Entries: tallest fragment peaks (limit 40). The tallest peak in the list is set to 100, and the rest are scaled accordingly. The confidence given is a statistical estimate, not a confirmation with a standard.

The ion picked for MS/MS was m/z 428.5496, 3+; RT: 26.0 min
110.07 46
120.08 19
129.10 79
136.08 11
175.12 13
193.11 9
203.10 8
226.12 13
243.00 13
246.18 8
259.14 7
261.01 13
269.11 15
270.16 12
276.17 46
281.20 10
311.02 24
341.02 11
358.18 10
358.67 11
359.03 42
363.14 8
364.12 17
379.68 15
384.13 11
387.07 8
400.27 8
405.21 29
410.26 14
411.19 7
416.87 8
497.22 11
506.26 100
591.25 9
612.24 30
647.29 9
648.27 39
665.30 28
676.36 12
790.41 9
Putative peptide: QDHLNGLTETR
ID confidence: 0.99
Modified residues: none; Molecular formula: C52H86N18O20; Theoretical neutral mass: 1282.6266 Da; Error: +0.3 ppm; Bond coverage: 7 of 10; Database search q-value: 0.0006; From protein: Fructose-2,6-bisphosphatase TIGAR (TIGAR, Q9NQ88); Position in protein: 260-270; Taxon: Homo sapiens; Neutral mass: 1282.627 Da; Residues the ladder does not order: Q1-L4
Annotated peaks: y_4 at 506.26, imm. H at 110.07, y_2 at 276.17, b_6-NH3 at 648.27, y_3 at 405.21, b_6 at 665.30, b_3-NH3 at 364.12, y_1 at 175.12, y_6 at 676.36, b_6-H2O at 647.29, b_5-NH3 at 591.25, y_7 at 790.41, b_3-H2O at 363.14, y_2-NH3 at 259.14

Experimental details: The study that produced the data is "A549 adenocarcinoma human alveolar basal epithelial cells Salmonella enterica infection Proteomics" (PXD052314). The study's record names Escherichia coli and Homo sapiens. Sample conditions: strain: A549; material: cells. Peptides analyzed as is, no protease digest. The fragmentation method was HCD, and the measurements were made on Orbitrap Exploris 480.